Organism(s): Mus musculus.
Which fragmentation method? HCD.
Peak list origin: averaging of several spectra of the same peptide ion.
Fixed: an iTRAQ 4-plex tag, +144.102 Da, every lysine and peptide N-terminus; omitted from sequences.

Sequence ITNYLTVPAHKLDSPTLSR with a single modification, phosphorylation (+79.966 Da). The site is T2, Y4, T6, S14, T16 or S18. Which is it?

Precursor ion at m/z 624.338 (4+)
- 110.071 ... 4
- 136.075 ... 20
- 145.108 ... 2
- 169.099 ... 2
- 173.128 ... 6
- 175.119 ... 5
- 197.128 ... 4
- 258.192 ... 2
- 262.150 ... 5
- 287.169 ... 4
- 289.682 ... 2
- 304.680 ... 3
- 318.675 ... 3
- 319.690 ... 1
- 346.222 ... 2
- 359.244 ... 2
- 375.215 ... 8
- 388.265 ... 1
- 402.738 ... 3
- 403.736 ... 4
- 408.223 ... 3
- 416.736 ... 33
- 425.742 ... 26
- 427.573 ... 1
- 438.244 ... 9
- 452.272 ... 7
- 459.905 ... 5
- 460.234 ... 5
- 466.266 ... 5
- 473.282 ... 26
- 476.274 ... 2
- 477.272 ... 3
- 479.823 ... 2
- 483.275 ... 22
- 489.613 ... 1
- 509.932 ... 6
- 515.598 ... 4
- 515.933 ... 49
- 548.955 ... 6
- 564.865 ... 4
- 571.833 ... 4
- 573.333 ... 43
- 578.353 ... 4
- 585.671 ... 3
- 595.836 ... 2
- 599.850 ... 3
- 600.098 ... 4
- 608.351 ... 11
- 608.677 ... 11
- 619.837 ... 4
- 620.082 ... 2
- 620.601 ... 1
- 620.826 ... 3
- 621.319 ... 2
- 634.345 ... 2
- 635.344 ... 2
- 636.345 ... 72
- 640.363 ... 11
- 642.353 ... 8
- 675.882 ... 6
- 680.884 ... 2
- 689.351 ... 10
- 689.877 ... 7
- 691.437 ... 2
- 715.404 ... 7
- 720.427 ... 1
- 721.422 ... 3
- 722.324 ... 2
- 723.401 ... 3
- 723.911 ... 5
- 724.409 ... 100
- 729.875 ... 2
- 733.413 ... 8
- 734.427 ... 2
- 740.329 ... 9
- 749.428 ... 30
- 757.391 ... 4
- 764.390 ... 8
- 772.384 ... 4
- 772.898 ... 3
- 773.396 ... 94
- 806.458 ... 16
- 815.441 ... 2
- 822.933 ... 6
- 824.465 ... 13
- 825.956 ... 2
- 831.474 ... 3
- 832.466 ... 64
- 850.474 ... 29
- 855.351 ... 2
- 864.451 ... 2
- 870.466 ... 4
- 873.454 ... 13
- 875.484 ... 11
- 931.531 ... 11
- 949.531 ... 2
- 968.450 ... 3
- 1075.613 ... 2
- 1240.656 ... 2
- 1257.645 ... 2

Position of the modification: S14. Written out: ITNYLTVPAHKLDS(ph)PTLSR. Evidence: y5(2+) at 287.169, y4 at 476.274 and y5 at 573.333. Fits S14. Does not fit T16. What is seen for y2 at 262.150, y5(2+) at 287.169 and y5 at 573.333 fits S14 and does not fit S18. There is a fit between y12(3+) at 515.933, y12(2+) at 773.396 and b6 at 850.474 and S14, and none between y12(3+) at 515.933, y12(2+) at 773.396 and b6 at 850.474 and T6.

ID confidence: 99%
Labelled peaks: {"y12-H3PO4(2+)": 724.409, "y12(2+)": 773.396, "b4": 636.345, "b6-H2O": 832.466, "y12(3+)": 515.933, "y5": 573.333, "b5": 749.428, "b6": 850.474, "b3": 473.282, "immonium Y": 136.075, "int PAHKLD": 806.458, "y14(2+)": 873.454, "y14-H3PO4(2+)": 824.465, "b7-H2O": 931.531, "a4": 608.351, "y10-H3PO4(2+)": 640.363, "y10(2+)": 689.351, "y6": 740.329, "y6-H3PO4": 642.353, "y12-H2O(2+)": 764.390, "y11-H3PO4(2+)": 675.882, "y13(2+)": 822.933, "y13(3+)": 548.955, "y2": 262.150, "y1": 175.119, "y10(3+) M+1": 460.234, "y10(3+)": 459.905, "y5(2+)": 287.169, "prec-H3PO4(4+) M+1": 600.098, "y7-H3PO4": 757.391, "int PAHK": 578.353, "int VP": 197.128, "y9-H3PO4(2+)": 571.833, "immonium H": 110.071, "prec-H2O(4+)": 619.837, "y8-H3PO4": 870.466, "y9(2+)": 620.826, "y8": 968.450, "b13(3+)": 585.671, "int YLTV": 477.272, "prec-H3PO4(4+)": 599.850, "b1": 258.192, "int PAHKL": 691.437, "prec-NH3(4+)": 620.082, "b7": 949.531, "y4": 476.274, "y7": 855.351, "y14-H2O(2+)": 864.451, "cleaved tag": 145.108, "y6-H2O": 722.324, "b2": 359.244, "y9(2+) M+1": 621.319, "int PA": 169.099}